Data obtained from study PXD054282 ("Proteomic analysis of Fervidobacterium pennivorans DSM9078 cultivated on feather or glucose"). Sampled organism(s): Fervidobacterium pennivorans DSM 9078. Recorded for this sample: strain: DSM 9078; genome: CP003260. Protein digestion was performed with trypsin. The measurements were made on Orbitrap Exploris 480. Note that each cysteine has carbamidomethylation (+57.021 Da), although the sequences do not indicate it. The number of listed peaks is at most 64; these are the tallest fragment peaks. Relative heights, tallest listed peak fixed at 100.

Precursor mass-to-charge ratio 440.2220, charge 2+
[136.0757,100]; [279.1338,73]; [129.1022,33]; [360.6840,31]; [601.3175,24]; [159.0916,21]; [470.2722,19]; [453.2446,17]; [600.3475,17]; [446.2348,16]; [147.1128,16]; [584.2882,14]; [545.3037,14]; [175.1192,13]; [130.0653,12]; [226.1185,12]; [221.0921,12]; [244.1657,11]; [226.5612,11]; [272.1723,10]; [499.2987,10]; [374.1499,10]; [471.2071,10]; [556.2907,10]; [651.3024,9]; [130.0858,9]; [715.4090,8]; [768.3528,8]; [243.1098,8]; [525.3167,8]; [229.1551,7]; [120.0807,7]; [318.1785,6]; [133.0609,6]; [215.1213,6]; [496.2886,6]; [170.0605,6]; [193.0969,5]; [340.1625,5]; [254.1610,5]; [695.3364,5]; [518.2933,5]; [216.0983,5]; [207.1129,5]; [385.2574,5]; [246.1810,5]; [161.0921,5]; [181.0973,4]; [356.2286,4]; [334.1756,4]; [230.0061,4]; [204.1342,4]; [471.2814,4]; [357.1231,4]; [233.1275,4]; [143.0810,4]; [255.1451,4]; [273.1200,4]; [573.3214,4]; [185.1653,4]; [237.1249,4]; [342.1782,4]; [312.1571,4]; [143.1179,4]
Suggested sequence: KVQNMPY (85%)
PTMs: none; Precursor error: -2.9 ppm; Explained intensity: 37%; Source protein: Pyridoxal 5'-phosphate synthase subunit PdxS (pdxS, H9UEX8); Species: Fervidobacterium pennivorans; Precursor neutral mass: 878.429 Da
Assignments: y2 279.1338 | b3 356.2286 | b4 470.2722 | b5 601.3175 | b4-NH3 453.2446 | b5-NH3 584.2882 | a5 573.3214 | internal VQN 342.1782 | internal QNM 374.1499 | Imm-Y 136.0757